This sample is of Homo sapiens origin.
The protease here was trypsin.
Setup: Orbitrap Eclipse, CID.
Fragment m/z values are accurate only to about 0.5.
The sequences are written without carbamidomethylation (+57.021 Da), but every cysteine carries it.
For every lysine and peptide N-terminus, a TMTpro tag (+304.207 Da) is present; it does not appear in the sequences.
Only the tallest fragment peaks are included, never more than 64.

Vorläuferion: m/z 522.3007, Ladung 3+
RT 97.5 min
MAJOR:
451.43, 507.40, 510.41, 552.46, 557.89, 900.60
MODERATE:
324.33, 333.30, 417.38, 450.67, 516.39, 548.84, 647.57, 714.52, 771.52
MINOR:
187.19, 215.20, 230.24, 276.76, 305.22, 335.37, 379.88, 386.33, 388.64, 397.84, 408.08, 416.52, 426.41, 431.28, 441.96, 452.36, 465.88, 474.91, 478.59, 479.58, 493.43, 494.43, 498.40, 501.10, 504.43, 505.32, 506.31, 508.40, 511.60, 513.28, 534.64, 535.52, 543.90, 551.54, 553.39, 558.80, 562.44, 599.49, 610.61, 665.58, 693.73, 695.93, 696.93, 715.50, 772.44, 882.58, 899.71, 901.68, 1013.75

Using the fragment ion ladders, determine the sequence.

Given a precursor m/z of 522.3007 and a charge of 3+, the neutral mass equals 1563.880 Da.

With water plus a proton (19.018) as the starting point, the y ladder from the C-terminus reads:
y1 451.43: +432.41 = K(+304.21)
y2 552.46: +101.03 = T
y3 665.58: +113.12 = L/I
Last y ion to MH+: 899.31 = a gap, perhaps K(+304.21) + Y, after taking off the terminal +304.21

b ions in order from the N-terminus, measured from a proton (1.007):
b2 599.49: +598.48 = a gap, perhaps F + F, or F + M(+15.99), or M + Y, or M(+15.99) + M(+15.99), after taking off the terminal +304.21
b3 714.52: +115.03 = D
b4 771.52: +57.00 = G
b5 900.60: +129.08 = E
b6 1013.75: +113.15 = L/I
The gap from the last b ion to the whole peptide (MH+, less water) is 533.13, which corresponds to a gap, perhaps K(+304.21) + T

From these steps alone: [gap 598.48]DGELTK. I and L are not distinguished.

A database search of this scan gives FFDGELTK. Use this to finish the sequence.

598.48 = (tmtpro)-FF (calculated 598.344)
Its calculated mass is 1563.879 Da, and the precursor gives 1563.880.

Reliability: 0.99
Assigned peaks:
- y2++, 276.76
- y3++, 333.30
- b4++, 386.33
- y5-H2O++, 417.38
- y5++, 426.41
- b5-H2O++, 441.96
- b5++, 450.67
- y1, 451.43
- y6-H2O++, 474.91
- b6-H2O++, 498.40
- b6++, 507.40
- precursor-H2O+++, 516.39
- y2, 552.46
- y2 M+1, 553.39
- b2, 599.49
- y3-H2O, 647.57
- y3, 665.58
- b3, 714.52
- b3 M+1, 715.50
- b4, 771.52
- b4 M+1, 772.44
- b5-H2O, 882.58
- b5, 900.60
- b5 M+1, 901.68
- b6, 1013.75